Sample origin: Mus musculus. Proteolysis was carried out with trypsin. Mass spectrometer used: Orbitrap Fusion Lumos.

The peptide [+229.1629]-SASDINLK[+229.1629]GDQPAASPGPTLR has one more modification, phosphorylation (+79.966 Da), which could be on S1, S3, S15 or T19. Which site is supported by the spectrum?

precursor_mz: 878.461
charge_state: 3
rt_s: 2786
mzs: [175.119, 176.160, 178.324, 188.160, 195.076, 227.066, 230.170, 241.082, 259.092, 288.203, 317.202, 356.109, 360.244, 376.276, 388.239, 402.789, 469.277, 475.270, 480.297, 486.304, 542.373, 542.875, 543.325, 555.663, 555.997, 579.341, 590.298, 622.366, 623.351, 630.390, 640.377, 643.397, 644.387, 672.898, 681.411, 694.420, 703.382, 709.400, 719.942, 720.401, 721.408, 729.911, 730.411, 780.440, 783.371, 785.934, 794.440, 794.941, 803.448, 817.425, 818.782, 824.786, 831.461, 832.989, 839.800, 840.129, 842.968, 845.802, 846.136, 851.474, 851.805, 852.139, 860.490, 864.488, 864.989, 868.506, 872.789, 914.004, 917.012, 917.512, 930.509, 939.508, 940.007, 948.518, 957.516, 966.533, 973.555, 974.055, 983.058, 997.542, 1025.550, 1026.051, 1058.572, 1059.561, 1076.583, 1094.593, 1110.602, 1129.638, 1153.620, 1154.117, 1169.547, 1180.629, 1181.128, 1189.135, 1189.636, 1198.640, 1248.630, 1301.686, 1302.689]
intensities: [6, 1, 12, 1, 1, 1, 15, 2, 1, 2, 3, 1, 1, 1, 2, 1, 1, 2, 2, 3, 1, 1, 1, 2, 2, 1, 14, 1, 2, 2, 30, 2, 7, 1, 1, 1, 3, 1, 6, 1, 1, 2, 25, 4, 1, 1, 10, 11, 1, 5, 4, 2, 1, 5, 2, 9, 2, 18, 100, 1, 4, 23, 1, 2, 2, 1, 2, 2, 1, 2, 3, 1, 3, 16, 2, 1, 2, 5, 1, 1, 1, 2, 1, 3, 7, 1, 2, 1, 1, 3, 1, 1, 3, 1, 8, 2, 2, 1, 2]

Ion(s) y4 at 486.304, y5 at 543.325 and y6 at 640.377: match for S15, no match for T19. S15 accounts for b4 at 590.298, b10(2+) at 730.411 and b11(2+) at 794.440, which S3 cannot do. What is seen for b4 at 590.298, b10(2+) at 730.411 and b11(2+) at 794.440 fits S15 and does not fit S1. The modification is on S15: [+229.1629]-SASDINLK[+229.1629]GDQPAAS[+79.9663]PGPTLR.

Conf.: firm
Peak labels:
- 175.119: y1
- 230.170: intact tag
- 288.203: y2
- 317.202: b1
- 360.244: a2
- 388.239: b2
- 469.277: y4-NH3
- 475.270: b3
- 486.304: y4
- 543.325: y5
- 590.298: b4
- 622.366: y6-H2O
- 623.351: y6-NH3
- 640.377: y6
- 643.397: LK[+229.1629]GD internal
- 644.387: b8(2+)
- 672.898: b9(2+)
- 703.382: b5
- 709.400: y7-H3PO4
- 721.408: b10-H2O(2+)
- 730.411: b10(2+)
- 780.440: y8-H3PO4
- 785.934: b11-NH3(2+)
- 794.440: b11(2+)
- 794.941: b11(2+) 13C
- 803.448: y14-H3PO4(2+)
- 817.425: b6
- 842.968: b12(2+)
- 845.802: parent-H3PO4(3+)
- 851.474: y9-H3PO4
- 872.789: parent-NH3(3+)
- 914.004: b14(2+)
- 917.012: y16-H3PO4(2+)
- 917.512: y16-H3PO4(2+) 13C
- 930.509: b7
- 948.518: y10-H3PO4
- 973.555: y17-H3PO4(2+)
- 1025.550: b17-H3PO4(2+)
- 1026.051: b17-H3PO4(2+) 13C
- 1076.583: y11-H3PO4
- 1248.630: y13-H3PO4